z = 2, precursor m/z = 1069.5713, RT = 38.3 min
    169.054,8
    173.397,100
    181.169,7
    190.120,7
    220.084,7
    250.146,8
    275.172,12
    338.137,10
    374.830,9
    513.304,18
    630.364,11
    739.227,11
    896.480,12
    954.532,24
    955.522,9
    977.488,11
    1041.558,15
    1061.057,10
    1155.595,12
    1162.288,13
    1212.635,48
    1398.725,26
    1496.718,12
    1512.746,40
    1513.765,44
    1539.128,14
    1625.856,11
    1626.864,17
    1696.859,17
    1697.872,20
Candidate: LASAVAINWGNSPNLNLQGAK
Chance of being right: 99%
Next best: none
Molecular formula: C94H152N28O29 | Precursor mass error: +0.0 ppm | Share of listed intensity explained: 50% | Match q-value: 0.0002 | Protein's organism: Ferrimicrobium acidiphilum
Peak labels:
  275.172 y3+
  630.364 y6+
  954.532 y9+
  1041.558 y10+
  1155.595 y11+
  1212.635 y12+
  1398.725 y13+
  1512.746 y14+
  1625.856 y15+
  1696.859 y16+
  513.304 b6+
  1061.057 p-NH3++
  1626.864 y15+ 13C
  1697.872 y16+ 13C

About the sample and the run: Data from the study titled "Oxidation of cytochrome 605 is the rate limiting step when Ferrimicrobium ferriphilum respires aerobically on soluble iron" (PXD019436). The material is from Ferrimicrobium acidiphilum DSM 19497. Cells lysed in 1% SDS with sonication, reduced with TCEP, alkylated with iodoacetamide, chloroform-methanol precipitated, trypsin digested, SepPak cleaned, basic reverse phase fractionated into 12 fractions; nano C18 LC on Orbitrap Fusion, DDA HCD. Cleaved with trypsin. Which instrument and fragmentation? Orbitrap Fusion and HCD.